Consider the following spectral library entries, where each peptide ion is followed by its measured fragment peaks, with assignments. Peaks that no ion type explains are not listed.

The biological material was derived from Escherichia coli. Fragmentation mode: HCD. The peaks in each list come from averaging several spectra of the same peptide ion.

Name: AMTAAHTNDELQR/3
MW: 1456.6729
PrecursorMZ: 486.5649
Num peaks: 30
101.071 5 imm. Q
104.053 18 imm. M
110.072 100 imm. H
145.097 15 int TA-CO
155.081 5 int TA-H2O
173.092 20 int TA
175.090 86 a2
175.119 24 y1
181.108 12 int AH-CO
203.085 19 b2
209.103 33 int AH
239.114 8 int HT
280.140 5 int AAH
286.122 4 b3-H2O
286.150 5 y2-NH3
303.177 8 y2
416.261 14 y3
497.738 14 y8-H2O++
506.744 15 y8++
533.256 6 y9-H2O++
542.262 6 y9++
545.304 19 y4
619.299 7 y11-H2O++
628.305 13 y11++
660.330 10 y5
774.375 25 y6
857.412 5 y7-H2O
875.421 55 y7
1012.480 12 y8
1083.516 5 y9
Posterior probability: 99%

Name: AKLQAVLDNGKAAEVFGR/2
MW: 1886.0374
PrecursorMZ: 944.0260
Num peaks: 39
175.121 14 y1
200.141 22 b2
232.142 13 y2
242.152 14 int LQ
295.216 14 b3-H2O
299.174 7 int QAV
313.190 16 int LQA
313.227 12 b3
379.213 17 y3
424.259 10 b4-NH3
441.286 12 b4
478.281 19 y4
495.299 9 b5-NH3
512.325 14 b5
583.398 8 a6
594.366 10 b6-NH3
607.324 8 y5
611.392 26 b6
678.362 14 y6
723.895 9 y14++
724.481 15 b7
749.401 26 y7
778.920 8 y15-H2O++
779.412 21 y15-NH3++
787.925 21 y15++
839.507 19 b8
844.466 42 y16++
877.495 8 y8
908.518 9 y17++
934.519 23 y9
935.522 51 p-NH3++
1048.561 56 y10
1146.572 8 y11-NH3
1163.587 64 y11
1259.653 11 y12-NH3
1276.673 100 y12
1375.744 52 y13
1446.784 54 y14
1574.847 19 y15
Posterior probability: 99%